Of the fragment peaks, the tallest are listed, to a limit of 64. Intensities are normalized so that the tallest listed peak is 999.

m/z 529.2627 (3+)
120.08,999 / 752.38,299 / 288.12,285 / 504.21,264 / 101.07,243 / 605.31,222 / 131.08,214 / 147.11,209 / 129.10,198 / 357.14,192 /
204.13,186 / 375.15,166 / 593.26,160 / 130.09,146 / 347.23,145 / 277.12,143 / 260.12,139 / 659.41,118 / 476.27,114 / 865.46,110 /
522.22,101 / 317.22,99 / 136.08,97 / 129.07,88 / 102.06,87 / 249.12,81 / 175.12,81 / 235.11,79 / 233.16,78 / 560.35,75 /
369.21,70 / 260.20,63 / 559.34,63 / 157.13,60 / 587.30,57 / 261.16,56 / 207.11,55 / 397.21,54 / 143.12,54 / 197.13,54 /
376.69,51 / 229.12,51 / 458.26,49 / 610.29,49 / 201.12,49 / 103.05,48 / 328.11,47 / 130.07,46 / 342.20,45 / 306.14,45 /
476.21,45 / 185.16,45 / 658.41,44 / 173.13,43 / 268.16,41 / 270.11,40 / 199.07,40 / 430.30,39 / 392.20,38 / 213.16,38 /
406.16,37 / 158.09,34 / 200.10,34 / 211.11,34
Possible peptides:
* (+57.02)-TESFAQLFEESLK (confidence 0.70)
* TE(+57.02)SFAQLFEESLK (confidence 0.05)
* none of these (confidence 0.25)
The fragments leave the site open.
Labelled peaks for the first candidate:
ion	m/z
imm(F)	120.08
y6+	752.38
b2+	288.12
b4-H2O+	504.21
imm(Q)	101.07
y5+	605.31
a1+	131.08
y1+	147.11
y1-H2O+	129.10
b3-H2O+	357.14
b3+	375.15
b5+	593.26
y1-NH3+	130.09
y3+	347.23
internal FE	277.12
a2+	260.12
y4+	476.27
y7+	865.46
b4+	522.22
imm(E)	102.06
internal FE-CO	249.12
internal SF	235.11
internal LF-CO	233.16
y2+	260.20
y5-H2O+	587.30
internal LF	261.16
internal SF-CO	207.11
y6++	376.69
y4-H2O+	458.26
internal SL	201.12
internal SFA	306.14
internal SL-CO	173.13
b2-H2O+	270.11
internal FEE	406.16
internal AQ	200.10

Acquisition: The peptides result from digestion with trypsin. Which instrument and fragmentation? Q Exactive HF and HCD.